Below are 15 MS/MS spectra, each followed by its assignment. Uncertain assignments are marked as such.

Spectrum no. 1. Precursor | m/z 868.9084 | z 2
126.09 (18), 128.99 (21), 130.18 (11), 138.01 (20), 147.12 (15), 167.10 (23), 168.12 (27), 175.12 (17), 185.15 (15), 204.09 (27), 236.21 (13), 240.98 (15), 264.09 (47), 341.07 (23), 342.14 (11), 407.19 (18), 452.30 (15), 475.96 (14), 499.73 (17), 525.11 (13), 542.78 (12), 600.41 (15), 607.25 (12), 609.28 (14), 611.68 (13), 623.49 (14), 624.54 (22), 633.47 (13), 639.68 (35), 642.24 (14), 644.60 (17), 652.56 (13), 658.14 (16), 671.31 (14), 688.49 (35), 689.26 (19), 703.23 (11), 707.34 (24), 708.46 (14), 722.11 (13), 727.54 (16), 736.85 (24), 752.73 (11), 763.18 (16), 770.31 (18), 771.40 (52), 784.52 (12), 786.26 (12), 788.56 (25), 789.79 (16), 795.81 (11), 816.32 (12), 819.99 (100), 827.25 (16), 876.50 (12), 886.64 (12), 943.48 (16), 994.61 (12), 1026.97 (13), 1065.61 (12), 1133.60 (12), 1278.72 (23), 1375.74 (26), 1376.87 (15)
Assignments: no ion series assigned
Top candidate: no confident match

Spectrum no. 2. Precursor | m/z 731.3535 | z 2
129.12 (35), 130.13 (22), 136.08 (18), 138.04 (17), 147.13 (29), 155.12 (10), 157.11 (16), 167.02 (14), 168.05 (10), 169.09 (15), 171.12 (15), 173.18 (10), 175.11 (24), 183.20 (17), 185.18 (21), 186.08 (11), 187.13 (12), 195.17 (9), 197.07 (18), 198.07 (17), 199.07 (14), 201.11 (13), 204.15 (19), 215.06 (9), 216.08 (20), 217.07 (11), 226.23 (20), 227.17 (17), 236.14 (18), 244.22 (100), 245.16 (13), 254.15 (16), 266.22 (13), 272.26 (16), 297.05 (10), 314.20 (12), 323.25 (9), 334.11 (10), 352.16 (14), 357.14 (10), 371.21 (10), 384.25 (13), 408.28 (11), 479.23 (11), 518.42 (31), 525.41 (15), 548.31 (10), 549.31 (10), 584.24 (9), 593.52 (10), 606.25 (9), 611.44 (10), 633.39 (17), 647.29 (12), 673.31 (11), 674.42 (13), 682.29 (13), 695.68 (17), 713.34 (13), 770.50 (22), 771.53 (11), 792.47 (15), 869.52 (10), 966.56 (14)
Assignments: 147.13 y1 +K | 244.22 y2 +P | 357.14 y3 +I | 525.41 y5 +PA | 713.34 y7 +ST | 770.50 y8 +G | 869.52 y9 +V | 966.56 y10 +P | 129.12 y1-H2O | 226.23 y2-H2O | 518.42 y11-H3PO4 2+ | 771.53 y8 isotope
Top candidate: GSPSS(+79.97)PVGSTPAIPK [65%] / GS(+79.97)PSSPVGSTPAIPK [15%] / GSPS(+79.97)SPVGSTPAIPK [15%]

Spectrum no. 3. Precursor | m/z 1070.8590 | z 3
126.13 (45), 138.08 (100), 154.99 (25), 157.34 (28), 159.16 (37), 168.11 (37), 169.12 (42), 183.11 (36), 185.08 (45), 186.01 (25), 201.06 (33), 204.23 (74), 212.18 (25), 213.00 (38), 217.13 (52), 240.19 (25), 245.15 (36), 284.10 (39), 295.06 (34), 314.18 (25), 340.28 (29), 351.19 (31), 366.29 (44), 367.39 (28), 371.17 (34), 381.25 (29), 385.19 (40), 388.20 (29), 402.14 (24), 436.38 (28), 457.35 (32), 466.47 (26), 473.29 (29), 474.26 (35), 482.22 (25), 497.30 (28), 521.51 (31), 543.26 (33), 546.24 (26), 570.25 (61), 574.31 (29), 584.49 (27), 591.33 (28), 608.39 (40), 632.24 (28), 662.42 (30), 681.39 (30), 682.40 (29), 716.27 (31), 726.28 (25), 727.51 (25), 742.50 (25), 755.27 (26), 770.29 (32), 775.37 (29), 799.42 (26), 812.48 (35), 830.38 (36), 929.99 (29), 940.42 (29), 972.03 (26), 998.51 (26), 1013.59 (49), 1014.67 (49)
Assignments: no ion series assigned
Top candidate: not identified

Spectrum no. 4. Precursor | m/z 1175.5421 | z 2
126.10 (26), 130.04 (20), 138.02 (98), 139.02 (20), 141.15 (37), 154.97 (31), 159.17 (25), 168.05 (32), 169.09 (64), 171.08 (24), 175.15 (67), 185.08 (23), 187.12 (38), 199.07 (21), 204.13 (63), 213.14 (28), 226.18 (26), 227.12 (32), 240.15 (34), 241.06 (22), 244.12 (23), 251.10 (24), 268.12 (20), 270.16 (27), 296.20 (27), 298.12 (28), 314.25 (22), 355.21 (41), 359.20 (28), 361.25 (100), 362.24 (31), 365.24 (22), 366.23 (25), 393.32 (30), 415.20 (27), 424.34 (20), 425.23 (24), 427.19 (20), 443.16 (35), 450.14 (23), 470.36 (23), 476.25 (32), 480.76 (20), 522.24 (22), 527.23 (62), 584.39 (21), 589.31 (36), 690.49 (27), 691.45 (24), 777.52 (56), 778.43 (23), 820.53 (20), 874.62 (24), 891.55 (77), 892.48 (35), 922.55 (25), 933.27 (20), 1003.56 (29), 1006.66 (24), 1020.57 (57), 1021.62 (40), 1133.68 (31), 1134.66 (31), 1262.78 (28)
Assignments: no ion series assigned
Top candidate: unknown

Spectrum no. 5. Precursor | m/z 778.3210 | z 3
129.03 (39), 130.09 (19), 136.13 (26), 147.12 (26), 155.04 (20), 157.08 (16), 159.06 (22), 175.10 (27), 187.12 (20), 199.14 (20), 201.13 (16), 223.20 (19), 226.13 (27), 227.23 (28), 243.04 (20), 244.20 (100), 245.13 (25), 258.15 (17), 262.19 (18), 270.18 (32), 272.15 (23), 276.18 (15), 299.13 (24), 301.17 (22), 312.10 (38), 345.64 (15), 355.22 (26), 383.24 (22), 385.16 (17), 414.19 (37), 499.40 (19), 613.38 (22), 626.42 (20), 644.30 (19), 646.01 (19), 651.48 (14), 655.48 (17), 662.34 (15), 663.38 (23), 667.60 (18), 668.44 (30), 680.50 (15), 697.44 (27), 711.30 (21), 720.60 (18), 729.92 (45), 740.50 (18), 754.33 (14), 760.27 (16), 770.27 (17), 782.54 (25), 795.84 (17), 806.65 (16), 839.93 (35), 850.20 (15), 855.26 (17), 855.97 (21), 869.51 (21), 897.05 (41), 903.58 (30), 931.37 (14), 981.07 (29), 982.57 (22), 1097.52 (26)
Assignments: no ion series assigned
Top candidate: no confident match

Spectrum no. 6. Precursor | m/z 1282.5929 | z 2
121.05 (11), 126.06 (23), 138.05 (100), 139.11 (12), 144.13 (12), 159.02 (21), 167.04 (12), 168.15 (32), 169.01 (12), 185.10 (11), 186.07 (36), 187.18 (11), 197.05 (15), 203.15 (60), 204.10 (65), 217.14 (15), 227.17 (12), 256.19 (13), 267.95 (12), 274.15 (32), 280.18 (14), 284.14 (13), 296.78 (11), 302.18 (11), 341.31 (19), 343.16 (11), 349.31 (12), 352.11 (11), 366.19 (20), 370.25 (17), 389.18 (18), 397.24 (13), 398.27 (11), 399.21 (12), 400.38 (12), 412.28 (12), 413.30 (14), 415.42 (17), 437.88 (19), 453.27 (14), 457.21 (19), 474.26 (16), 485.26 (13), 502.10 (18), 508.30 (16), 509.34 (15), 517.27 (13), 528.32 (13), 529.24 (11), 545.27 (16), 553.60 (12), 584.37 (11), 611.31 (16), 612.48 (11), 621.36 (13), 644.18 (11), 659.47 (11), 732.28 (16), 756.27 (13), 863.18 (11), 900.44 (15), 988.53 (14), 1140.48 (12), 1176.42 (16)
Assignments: no ion series assigned
Top candidate: no reliable match

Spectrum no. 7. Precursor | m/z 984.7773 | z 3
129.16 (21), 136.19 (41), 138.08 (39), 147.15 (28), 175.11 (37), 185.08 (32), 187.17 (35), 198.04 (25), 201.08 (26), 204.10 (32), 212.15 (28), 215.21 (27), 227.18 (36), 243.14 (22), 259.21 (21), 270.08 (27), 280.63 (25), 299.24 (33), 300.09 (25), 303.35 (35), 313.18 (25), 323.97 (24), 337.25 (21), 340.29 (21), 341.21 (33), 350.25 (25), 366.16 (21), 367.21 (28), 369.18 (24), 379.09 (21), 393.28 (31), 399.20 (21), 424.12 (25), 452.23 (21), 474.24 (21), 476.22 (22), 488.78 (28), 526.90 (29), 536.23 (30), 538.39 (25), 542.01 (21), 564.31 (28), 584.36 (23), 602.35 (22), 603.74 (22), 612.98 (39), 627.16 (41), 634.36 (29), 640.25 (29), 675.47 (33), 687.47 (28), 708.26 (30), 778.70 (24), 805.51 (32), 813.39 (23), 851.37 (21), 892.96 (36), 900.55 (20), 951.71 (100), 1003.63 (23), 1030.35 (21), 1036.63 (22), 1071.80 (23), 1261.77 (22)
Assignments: no ion series assigned
Top candidate: unassigned

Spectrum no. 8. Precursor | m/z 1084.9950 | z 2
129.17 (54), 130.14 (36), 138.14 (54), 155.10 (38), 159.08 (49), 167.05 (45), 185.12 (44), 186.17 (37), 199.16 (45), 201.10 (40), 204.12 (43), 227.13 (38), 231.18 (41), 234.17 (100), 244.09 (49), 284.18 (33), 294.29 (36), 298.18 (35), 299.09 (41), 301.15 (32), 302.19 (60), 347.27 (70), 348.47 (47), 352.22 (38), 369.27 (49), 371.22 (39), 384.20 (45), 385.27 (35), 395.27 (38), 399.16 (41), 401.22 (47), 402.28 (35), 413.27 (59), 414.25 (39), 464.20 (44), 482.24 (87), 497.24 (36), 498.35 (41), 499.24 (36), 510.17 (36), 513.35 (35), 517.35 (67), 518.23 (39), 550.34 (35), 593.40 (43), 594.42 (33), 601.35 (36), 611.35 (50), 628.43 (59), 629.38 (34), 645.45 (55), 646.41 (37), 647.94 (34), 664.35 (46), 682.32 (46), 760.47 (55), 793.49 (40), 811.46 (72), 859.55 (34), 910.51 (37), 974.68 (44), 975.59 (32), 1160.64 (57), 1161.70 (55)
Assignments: no ion series assigned
Top candidate: no reliable match

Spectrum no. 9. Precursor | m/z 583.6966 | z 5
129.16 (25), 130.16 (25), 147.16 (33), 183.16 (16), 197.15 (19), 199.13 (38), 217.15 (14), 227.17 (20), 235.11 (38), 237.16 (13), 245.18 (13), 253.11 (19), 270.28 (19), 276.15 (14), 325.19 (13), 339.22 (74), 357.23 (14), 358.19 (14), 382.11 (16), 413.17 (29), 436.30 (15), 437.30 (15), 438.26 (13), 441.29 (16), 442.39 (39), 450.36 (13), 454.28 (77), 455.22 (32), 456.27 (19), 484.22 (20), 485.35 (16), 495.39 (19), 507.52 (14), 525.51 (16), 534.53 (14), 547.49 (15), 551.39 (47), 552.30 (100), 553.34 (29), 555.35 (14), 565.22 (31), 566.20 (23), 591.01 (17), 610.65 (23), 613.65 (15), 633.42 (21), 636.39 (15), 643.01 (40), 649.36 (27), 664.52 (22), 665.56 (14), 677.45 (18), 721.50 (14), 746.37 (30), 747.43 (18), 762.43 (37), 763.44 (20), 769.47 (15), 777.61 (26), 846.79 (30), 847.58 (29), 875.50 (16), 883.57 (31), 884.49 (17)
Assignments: 147.16 y1 +K | 276.15 y2 +E | 633.42 y5 +EDL | 746.37 y6 +L | 883.57 y7 +H | 442.39 y7 2+ | 846.79 y15 2+ | 643.01 y17 3+ +PH | 270.28 b2 +RL | 552.30 b4 +S(+79.97)D | 649.36 b5 +P | 325.19 b5 2+ | 762.43 b6 +L | 875.50 b7 +L | 130.16 y1-NH3 | 339.22 b3-H3PO4 | 454.28 b4-H3PO4 | 551.39 b5-H3PO4 | 664.52 b6-H3PO4 | 129.16 a1 or y1-H2O | 455.22 b4-H3PO4 isotope | 553.34 b4 isotope | 747.43 y6 isotope | 763.44 b6 isotope | 884.49 y7 isotope
Top candidate: RLS(+79.97)DPLLLPHHDETGGLVHLEDLEK picked at isotope +1 [99%]
Elemental formula: C125H202N35O43P

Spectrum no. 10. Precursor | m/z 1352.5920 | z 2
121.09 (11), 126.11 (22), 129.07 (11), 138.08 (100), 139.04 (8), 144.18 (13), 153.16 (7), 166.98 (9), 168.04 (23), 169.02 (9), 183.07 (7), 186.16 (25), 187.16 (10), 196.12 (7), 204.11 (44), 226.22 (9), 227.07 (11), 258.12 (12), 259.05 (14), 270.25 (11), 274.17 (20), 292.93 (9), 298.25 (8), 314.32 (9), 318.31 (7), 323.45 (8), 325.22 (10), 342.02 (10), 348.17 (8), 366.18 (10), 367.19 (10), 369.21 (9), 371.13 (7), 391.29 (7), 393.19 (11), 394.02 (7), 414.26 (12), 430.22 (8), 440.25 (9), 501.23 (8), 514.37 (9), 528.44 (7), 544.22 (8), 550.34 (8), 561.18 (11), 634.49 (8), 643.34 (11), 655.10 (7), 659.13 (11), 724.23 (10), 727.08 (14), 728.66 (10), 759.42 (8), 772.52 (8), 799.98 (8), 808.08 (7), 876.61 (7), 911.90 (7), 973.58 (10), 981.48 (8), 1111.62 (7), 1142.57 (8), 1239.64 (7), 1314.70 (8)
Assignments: no ion series assigned
Top candidate: none found

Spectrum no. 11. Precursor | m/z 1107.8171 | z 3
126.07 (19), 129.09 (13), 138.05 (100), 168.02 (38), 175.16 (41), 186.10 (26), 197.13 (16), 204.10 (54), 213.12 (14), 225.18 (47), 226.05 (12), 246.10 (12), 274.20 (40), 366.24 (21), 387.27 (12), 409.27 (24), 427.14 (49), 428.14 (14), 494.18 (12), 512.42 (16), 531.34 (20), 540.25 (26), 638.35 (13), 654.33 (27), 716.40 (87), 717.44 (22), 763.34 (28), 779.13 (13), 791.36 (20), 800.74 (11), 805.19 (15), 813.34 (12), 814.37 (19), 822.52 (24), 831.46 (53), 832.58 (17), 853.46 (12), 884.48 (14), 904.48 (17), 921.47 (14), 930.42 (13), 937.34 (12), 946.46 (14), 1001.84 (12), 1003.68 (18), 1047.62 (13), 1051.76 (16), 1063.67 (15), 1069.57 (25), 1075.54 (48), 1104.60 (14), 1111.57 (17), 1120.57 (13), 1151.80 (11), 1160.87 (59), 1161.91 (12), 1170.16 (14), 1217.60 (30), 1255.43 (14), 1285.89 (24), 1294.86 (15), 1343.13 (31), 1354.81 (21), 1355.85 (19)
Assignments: 175.16 y1 +R | 274.20 y2 +V | 531.34 y4 +QE | 716.40 y6 +AN | 831.46 y7 +D | 946.46 y8 +D | 225.18 b2 +HS | 427.14 b4 +SD | 540.25 b5 +I | 654.33 b6 +N | 791.36 b7 +H | 904.48 b8 +L | 1104.60 b10 +VT | 814.37 y7-NH3 | 1160.87 y21-H3PO4 2+ | 409.27 b4-H2O | 779.13 b14-H2O 2+ | 822.52 b15-H3PO4 2+ | 197.13 a2 | 763.34 a7 | 1047.62 y9 or b19-H2O 2+ | 1075.54 prec-H3PO4 3+ | 428.14 b4 isotope | 717.44 y6 isotope | 832.58 y7 isotope
Top candidate: HSSDINHLVTQGRES(+79.97)PEGSYTDDANQEVR [50%] / HSSDINHLVT(+79.97)QGRESPEGSYTDDANQEVR [45%]

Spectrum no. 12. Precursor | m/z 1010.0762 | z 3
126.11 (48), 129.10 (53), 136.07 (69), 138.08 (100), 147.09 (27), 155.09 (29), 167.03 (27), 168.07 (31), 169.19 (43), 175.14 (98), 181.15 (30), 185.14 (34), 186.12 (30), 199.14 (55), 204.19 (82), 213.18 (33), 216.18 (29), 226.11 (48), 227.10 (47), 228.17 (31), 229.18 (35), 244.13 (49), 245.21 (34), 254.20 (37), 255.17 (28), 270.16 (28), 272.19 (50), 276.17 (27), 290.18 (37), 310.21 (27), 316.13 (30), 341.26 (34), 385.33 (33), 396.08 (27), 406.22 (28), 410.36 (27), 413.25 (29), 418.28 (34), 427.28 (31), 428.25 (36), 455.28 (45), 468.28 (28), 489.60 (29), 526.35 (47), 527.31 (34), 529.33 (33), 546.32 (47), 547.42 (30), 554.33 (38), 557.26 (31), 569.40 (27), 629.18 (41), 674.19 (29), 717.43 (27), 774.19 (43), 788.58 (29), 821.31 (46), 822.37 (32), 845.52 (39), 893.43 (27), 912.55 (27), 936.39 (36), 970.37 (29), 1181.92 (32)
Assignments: no ion series assigned
Top candidate: no reliable match

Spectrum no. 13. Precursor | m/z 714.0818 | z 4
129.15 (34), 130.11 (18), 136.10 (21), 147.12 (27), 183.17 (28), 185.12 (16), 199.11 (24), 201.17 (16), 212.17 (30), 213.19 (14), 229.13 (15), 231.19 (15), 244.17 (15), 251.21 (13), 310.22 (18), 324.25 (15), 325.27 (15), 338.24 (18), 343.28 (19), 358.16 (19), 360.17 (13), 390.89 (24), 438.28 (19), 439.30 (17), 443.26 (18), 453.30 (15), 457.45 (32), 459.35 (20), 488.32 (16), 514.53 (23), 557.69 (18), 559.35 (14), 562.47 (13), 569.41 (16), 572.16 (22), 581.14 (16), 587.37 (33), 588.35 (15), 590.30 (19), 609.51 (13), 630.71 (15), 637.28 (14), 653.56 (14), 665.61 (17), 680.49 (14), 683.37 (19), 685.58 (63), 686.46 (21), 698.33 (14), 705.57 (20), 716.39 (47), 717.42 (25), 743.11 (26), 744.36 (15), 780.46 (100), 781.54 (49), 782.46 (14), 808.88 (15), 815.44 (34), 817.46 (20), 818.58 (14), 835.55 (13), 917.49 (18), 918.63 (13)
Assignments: 147.12 y1 +K | 343.28 y3 +PV | 683.37 y6 +PEN | 780.46 y7 +P | 390.89 y7 2+ | 917.49 y8 +H | 685.58 y12 2+ | 488.32 b4 | 587.37 b5 +V | 716.39 b6 +E | 815.44 b7 +V | 129.15 y1-H2O | 325.27 y3-H2O | 212.17 b2-H2O | 698.33 b6-H2O | 559.35 a5 | 229.13 y4 2+ or y2-NH3 | 457.45 y4 or y12 3+ | 743.11 y13 2+ or b12 2+ | 588.35 b5 isotope | 717.42 b6 isotope | 781.54 y7 isotope | 918.63 y8 isotope
Top candidate: KTEEVEVES(+79.97)EEDPILEHPPENPVK [99%]
Elemental formula: C120H190N29O49P

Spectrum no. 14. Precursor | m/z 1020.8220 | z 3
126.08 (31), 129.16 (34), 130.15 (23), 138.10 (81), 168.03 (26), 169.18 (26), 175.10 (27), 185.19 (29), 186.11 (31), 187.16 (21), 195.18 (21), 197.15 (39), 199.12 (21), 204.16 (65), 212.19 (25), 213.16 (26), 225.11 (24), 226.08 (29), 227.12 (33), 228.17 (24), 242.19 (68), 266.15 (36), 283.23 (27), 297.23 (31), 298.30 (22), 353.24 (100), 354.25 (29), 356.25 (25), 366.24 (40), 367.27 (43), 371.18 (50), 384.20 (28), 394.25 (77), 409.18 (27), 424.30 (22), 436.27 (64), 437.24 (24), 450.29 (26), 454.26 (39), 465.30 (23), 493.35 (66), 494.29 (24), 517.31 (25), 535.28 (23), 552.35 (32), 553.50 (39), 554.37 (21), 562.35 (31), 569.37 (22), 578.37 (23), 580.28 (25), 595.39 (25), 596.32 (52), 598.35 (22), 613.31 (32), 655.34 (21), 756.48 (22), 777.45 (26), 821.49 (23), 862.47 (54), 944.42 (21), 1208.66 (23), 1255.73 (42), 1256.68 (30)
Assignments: no ion series assigned
Top candidate: none found

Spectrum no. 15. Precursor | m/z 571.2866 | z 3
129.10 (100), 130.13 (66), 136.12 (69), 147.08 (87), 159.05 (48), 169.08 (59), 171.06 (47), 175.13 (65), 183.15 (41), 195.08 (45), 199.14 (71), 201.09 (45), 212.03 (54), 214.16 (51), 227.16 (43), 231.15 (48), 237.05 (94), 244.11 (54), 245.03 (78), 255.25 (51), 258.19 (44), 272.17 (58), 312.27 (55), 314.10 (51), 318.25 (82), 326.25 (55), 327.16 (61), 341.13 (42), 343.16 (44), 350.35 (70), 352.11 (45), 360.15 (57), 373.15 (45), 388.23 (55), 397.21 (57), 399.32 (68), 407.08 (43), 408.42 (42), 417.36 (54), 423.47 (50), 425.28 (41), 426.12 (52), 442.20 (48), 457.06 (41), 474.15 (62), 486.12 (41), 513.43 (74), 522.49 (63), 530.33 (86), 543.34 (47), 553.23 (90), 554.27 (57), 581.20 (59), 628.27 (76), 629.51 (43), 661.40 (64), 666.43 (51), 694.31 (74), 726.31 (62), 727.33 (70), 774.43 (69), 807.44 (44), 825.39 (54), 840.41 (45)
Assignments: 147.08 y1 +K | 318.25 y3 +GN | 417.36 y4 +V | 530.33 y5 +L | 661.40 y6 +M | 774.43 y7 +I | 388.23 y7 2+ | 231.15 b2 +TE | 726.31 b6 | 825.39 b7 +V | 129.10 y1-H2O | 628.27 b6-H3PO4
Top candidate: TERGS(+79.97)DVIIMLVGNK [65%] / T(+79.97)ERGSDVIIMLVGNK [30%]

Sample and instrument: The sample was sourced from Mus musculus. Acquisition was done on Orbitrap Fusion Lumos. MS2 resolution: low (0.5 m/z tolerance).